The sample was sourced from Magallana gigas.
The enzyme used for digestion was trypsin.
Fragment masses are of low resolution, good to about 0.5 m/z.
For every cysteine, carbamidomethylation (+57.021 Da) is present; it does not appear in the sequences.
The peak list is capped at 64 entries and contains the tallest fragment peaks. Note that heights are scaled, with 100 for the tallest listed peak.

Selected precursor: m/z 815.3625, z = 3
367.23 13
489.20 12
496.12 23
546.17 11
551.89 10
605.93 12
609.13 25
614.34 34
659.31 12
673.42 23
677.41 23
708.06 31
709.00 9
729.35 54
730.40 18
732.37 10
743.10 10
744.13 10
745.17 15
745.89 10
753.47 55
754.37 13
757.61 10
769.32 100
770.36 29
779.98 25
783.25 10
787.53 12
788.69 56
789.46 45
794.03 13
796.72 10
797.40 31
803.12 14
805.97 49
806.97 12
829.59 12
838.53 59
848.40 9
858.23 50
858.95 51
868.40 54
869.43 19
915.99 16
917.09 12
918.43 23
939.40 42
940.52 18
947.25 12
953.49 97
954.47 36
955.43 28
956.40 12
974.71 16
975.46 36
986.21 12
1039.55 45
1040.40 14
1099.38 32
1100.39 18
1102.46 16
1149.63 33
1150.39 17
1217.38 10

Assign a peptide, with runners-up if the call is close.
AGDKELDPEFDQCAVCIEGYK (99%)

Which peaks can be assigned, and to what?
y3 at 367.23, y4 at 496.12, b10++ at 551.89, y10++ or b6 at 614.34, b12++ at 673.42, b7 at 729.35, b7 M+1 at 730.40, b13++ at 753.47, y6 at 769.32, y6 M+1 at 770.36, b14-H2O++ at 779.98, b14++ at 788.69, b15++ at 838.53, y14++ at 858.23, y7 at 868.40, y7 M+1 at 869.43, y15++ at 915.99, b16++ at 918.43, y8 at 939.40, y8 M+1 at 940.52, b18++ at 1039.55, y9 at 1099.38, y9 M+1 at 1100.39, b10 at 1102.46, b20++ at 1149.63

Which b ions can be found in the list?
b7, b10, b12, b13, b14, b15, b16, b18 and b20.

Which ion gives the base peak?
The peak at m/z 769.32 is the ion y6, which here means the last 6 residues (CIEGYK), charge 1+.